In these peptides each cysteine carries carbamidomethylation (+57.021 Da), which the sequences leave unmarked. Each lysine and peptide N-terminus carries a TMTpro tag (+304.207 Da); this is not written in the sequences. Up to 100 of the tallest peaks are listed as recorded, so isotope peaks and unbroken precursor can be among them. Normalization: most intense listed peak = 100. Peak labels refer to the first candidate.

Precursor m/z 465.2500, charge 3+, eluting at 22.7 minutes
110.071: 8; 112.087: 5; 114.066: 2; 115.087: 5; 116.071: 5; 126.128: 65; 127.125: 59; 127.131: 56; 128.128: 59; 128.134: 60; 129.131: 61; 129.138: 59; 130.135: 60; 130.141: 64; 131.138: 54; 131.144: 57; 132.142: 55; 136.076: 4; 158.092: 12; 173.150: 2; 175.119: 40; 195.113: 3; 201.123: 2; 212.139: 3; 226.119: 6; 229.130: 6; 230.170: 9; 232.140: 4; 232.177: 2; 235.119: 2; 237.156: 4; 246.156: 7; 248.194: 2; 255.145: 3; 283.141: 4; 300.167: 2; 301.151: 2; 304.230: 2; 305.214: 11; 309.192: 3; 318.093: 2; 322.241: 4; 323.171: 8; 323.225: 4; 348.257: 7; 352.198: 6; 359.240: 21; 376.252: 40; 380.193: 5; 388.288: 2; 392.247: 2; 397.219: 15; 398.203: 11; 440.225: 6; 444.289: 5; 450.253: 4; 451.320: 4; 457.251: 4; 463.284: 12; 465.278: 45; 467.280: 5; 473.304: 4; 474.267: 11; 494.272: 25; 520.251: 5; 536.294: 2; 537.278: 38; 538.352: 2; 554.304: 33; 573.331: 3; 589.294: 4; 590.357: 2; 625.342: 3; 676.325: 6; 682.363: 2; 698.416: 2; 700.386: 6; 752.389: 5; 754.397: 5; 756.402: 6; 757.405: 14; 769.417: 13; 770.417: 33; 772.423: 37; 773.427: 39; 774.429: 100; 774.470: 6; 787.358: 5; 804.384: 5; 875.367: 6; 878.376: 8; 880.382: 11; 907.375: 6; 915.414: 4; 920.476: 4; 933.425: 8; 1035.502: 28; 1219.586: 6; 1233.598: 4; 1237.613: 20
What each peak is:
- y1 +R, 175.119
- y2 +A, 246.156
- y3 +I, 359.240
- y4 +D, 474.267
- y5 +N[+0.9840], 589.294
- y6 +S, 676.325
- y7 +Q, 804.384
- y8 +E, 933.425
- b2 +RE, 590.357
- b5 +QSN[+0.9840], 920.476
- b6 +D, 1035.502
- y1-NH3, 158.092
- y2-NH3, 229.130
- y7-NH3, 787.358
- y8-H2O, 915.414
- b2-NH3, 573.331
- R-NH3 immonium, 112.087
- whole tag, 305.214
- tag reporter, 126.128
- tag reporter, 127.125
- tag reporter, 127.131
- tag reporter, 128.128
- tag reporter, 128.134
- tag reporter, 129.131
- tag reporter, 129.138
- tag reporter, 130.135
- tag reporter, 130.141
- tag reporter, 131.138
- tag reporter, 131.144
- tag reporter, 132.142
Candidate peptides:
  REQSN[+0.9840]DIAR: 0.99
Mods: deamidation on N5 | Theoretical neutral mass: 1392.7282 Da | Explained intensity: 56% | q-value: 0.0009 | Source protein: Chromobox protein homolog 5 (Cbx5, Q61686) | Location: 107-115 | Species: Mus musculus | Residues whose order the peaks leave open: none

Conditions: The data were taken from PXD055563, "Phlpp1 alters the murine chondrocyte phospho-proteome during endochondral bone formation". Sample source (organism): Mus musculus. Proteins were digested with trypsin. Run on Orbitrap Fusion Lumos.